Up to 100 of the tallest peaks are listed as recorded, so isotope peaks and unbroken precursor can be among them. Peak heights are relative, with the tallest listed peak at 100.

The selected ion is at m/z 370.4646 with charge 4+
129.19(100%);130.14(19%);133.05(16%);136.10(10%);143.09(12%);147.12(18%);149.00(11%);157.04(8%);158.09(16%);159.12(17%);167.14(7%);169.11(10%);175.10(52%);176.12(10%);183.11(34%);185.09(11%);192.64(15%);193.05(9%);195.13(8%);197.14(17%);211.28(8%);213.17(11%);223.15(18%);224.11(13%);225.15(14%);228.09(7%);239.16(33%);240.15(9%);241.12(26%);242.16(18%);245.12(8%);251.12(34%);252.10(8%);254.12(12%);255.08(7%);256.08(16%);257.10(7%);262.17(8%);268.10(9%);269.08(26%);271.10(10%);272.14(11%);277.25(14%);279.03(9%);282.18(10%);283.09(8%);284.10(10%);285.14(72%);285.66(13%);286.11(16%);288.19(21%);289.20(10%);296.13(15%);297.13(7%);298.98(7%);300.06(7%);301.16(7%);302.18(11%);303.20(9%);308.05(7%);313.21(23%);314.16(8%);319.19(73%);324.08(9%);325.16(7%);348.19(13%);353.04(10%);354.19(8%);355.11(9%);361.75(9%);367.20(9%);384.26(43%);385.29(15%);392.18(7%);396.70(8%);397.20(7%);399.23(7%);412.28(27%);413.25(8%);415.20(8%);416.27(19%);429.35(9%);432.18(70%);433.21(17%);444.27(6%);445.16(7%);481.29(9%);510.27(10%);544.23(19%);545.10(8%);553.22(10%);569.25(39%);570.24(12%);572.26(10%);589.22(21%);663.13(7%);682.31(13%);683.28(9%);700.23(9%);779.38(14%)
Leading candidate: VRGVC(cam)KPLHLGSR
Confidence in the match: 0.99
Modified residues: carbamidomethylation on C5
Calculated mass: 1477.8300 Da
Mass error: -0.5 ppm
Bonds covered: 11 of 12
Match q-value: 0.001
Assigned peaks: y1-NH3+ at 158.09, y1+ at 175.10, b2-NH3+ at 239.16, y2-NH3+ at 245.12, b2+ at 256.08, y2+ at 262.17, a3+ or y5++ at 285.14, b3-NH3+ at 296.13, y3-H2O+ at 301.16, y3-NH3+ at 302.18, b3+ at 313.21, y3+ at 319.19, b7++ at 399.23, b4+ at 412.28, b4+ iso1 at 413.25, y4-NH3+ at 415.20, y4+ at 432.18, y4+ iso1 at 433.21, y5+ at 569.25, y5+ iso1 at 570.24, b5+ at 572.26, y7+ at 779.38

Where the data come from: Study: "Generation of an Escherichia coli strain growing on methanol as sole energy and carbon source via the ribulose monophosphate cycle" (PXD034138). The sample is from Escherichia coli. Conditions of this sample: material: cells. Digestion enzyme: trypsin. Instrument for these spectra: Orbitrap Fusion Lumos. Expect fragment mass errors of up to 0.5 m/z.